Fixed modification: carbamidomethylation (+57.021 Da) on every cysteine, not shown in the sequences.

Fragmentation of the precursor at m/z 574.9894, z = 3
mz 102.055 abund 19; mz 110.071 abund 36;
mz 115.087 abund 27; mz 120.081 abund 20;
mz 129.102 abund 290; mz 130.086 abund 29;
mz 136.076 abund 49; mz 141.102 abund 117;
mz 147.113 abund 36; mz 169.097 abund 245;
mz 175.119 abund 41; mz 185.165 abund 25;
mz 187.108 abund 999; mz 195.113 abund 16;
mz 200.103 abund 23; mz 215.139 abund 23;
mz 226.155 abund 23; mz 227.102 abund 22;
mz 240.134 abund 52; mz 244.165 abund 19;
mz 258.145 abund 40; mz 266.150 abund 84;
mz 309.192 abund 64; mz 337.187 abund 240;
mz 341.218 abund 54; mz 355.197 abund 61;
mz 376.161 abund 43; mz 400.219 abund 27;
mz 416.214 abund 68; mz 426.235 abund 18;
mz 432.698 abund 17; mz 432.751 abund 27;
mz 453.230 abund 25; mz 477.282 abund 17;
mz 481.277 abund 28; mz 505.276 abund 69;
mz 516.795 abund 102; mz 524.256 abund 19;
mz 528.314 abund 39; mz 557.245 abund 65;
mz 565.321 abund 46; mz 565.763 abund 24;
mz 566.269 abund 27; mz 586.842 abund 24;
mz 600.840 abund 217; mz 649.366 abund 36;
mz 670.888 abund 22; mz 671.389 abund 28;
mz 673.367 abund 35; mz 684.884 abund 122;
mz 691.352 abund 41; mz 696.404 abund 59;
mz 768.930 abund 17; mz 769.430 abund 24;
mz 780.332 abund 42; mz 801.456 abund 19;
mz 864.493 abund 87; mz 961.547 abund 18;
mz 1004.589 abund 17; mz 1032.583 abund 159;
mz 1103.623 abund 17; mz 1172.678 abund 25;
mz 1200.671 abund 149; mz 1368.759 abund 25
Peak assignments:
m/z 102.055: imm. E
m/z 169.097: y2-H2O
m/z 187.108: y2
m/z 226.155: internal-KP
m/z 240.134: b2-H2O
m/z 258.145: b2
m/z 266.150: internal-PAP
m/z 337.187: y4-H2O
m/z 355.197: y4
m/z 400.219: b4
m/z 426.235: y5
m/z 432.751: b9++
m/z 481.277: b10++
m/z 505.276: internal-PAPAPA
m/z 516.795: b11++
m/z 528.314: b5
m/z 565.321: b12++
m/z 600.840: b13++
m/z 649.366: b14++
m/z 684.884: b15++
m/z 696.404: b7
m/z 768.930: b17++
m/z 769.430: b17++ isotope
m/z 864.493: b9
m/z 961.547: b10
m/z 1004.589: a11
m/z 1032.583: b11
m/z 1172.678: a13
m/z 1200.671: b13
m/z 1368.759: b15
Peptide call: KEAAKPAPAPAPAPAPAPA
ID confidence: 99%
Modifications: none
Formula: C79H127N21O22
Mass error: -0.0 ppm
Cleavages seen: 12 of 18
Taxon: Homo sapiens
Peptide ends: one end was not made by the enzyme

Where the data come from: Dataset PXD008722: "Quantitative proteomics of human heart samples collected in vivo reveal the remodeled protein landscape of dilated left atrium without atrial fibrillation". Species: Homo sapiens. Recorded for this sample: material: right atrium biopsy; clinical group: mitral valve regurgitation; fraction: 7. The proteins were cleaved with trypsin. Instrument = Q Exactive; fragmentation = HCD.